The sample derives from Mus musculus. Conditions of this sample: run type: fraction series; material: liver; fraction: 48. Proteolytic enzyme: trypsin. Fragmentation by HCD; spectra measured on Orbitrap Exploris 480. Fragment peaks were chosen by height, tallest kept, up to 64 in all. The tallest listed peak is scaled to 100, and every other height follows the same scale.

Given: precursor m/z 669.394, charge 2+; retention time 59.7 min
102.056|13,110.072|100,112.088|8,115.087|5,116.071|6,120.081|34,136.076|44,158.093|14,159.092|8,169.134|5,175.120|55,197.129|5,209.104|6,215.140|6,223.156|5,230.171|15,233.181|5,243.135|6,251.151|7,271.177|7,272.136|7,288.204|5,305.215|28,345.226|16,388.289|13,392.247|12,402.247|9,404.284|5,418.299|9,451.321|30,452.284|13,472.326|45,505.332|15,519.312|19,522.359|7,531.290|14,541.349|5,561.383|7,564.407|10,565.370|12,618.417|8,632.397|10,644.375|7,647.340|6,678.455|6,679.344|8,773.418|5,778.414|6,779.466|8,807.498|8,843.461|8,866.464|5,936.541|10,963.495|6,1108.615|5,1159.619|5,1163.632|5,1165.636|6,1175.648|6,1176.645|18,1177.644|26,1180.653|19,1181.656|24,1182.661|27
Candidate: [TMTpro]-FILEEINR
Conf.: 99%
PTMs: a TMTpro tag on the N-terminus
Molecular formula: C55[13C]7H101N13[15N]2O17
Calculated mass: 1336.7675 Da
Share of listed intensity explained: 27%
Protein's organism: Mus musculus
Measured neutral mass: 1336.773 Da
Ions assigned: E immonium (102.056); R-NH3 immonium (112.088); F immonium (120.081); y1-NH3 (158.093); y1 (175.120); y2-NH3 (272.136); cleaved tag (305.215); y3 (402.247); b1 (452.284); y4 (531.290); b2 (565.370); b3 (678.455); y6 (773.418); b4 (807.498); b5 (936.541)